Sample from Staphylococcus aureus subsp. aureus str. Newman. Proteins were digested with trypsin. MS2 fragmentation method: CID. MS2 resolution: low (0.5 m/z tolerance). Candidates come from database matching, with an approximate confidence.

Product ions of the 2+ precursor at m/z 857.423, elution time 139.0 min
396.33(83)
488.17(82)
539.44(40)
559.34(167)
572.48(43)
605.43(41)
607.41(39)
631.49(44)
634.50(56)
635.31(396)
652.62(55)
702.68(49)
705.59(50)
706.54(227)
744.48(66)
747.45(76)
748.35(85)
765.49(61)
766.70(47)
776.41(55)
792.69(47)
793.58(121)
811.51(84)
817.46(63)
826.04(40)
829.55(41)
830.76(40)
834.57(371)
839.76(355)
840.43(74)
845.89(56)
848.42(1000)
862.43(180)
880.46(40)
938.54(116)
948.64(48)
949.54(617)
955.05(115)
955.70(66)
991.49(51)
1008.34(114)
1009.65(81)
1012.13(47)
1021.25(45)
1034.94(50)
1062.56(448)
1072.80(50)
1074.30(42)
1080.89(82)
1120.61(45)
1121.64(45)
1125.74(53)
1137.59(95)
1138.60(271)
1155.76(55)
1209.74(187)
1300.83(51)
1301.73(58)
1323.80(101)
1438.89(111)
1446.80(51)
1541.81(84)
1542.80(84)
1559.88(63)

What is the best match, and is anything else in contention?
QFDNFLDQFYQIK[+8.0142] [high, 99%]

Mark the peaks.
396.33 y3
488.17 b4-NH3
559.34 y4
605.43 y9^2+
634.50 b5-H2O
635.31 b5-NH3
706.54 y5
747.45 b6-H2O
748.35 b6-NH3
765.49 b6
793.58 y12^2+
817.46 y6-NH3
834.57 y6
848.42 p-H2O^2+
862.43 b7-H2O
880.46 b7
949.54 y7
991.49 b8-NH3
1008.34 b8
1062.56 y8
1137.59 b9-H2O
1138.60 b9-NH3
1155.76 b9
1209.74 y9
1300.83 b10-H2O
1301.73 b10-NH3
1323.80 y10
1438.89 y11
1446.80 b11
1541.81 b12-H2O
1559.88 b12

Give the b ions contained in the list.
b6, b7, b8, b9, b11 and b12.

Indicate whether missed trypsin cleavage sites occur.
No.